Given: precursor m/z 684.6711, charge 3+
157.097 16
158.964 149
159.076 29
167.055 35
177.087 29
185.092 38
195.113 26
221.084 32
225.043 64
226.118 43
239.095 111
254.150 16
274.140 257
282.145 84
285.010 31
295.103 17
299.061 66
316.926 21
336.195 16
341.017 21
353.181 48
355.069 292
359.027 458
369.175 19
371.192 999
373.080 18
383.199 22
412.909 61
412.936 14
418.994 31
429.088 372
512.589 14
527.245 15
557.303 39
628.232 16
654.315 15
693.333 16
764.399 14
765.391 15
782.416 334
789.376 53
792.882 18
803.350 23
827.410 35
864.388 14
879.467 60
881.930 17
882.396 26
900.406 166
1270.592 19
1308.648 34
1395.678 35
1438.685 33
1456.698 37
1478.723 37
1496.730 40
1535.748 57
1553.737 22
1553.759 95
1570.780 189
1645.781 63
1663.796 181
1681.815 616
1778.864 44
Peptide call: KGKGDAPQPPSSGTSTGQPPSA
P(correct): 90%
Mods: none; Formula: C85H138N26O33; Theoretical neutral mass: 2050.9920 Da; Error: -0.2 ppm; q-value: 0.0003; Source protein: Putative signal peptidase I (NVIE_017480, A0A060HR70); Residues: 167-188; Protein's organism: Nitrososphaera viennensis
Peak labels:
157.097 16 int. PS-CO
158.964 149 ?
159.076 29 y2-H2O
167.055 35 ?
177.087 29 y2
185.092 38 int. PS
195.113 26 int. PP
221.084 32 ?
225.043 64 ?
226.118 43 int. PQ
239.095 111 ?
254.150 16 ?
274.140 257 y3
282.145 84 int. PPS
285.010 31 ?
295.103 17 ?
299.061 66 ?
316.926 21 ?
336.195 16 ?
341.017 21 ?
353.181 48 y4-H2O
355.069 292 ?
359.027 458 ?
369.175 19 int. PPSS
371.192 999 y4
373.080 18 ?
383.199 22 b8-NH3^2
412.909 61 ?
412.936 14 ?
418.994 31 ?
429.088 372 ?
512.589 14 ?
527.245 15 int. PPSSGT
557.303 39 b6
628.232 16 ?
654.315 15 ?
693.333 16 ?
764.399 14 b8-H2O
765.391 15 b8-NH3
782.416 334 b8
789.376 53 ?
792.882 18 ?
803.350 23 ?
827.410 35 ?
864.388 14 ?
879.467 60 b9
881.930 17 ?
882.396 26 ?
900.406 166 ?
1270.592 19 y14
1308.648 34 b14
1395.678 35 b15
1438.685 33 ?
1456.698 37 ?
1478.723 37 b16-H2O
1496.730 40 b16
1535.748 57 b17-H2O
1553.737 22 ?
1553.759 95 b17
1570.780 189 ?
1645.781 63 ?
1663.796 181 b18-H2O
1681.815 616 b18
1778.864 44 b19

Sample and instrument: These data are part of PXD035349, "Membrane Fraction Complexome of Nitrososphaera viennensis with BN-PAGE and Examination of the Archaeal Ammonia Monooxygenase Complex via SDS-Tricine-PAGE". Species: Nitrososphaera viennensis EN76. Membrane fractions were isolated by ultracentrifugation, solubilised with DDM and separated by 3-12% BN-PAGE or 15% SDS-Tricine-PAGE. Gel bands were reduced, alkylated and digested with trypsin, chymotrypsin or GluC, then desalted on C18 StageTips. Analysis by nanoLC-MS/MS on a Q Exactive HF-X with HCD. Conditions of this sample: strain: EN76; material: membrane fraction; medium: freshwater medium with ammonium chloride and pyruvate; setting: continuous bioreactor culture; extract: n-dodecyl-beta-D-maltoside solubilised membrane proteins, gel bands. The sample was digested using trypsin. The software merged each recognised isotope cluster into one peak at charge 1.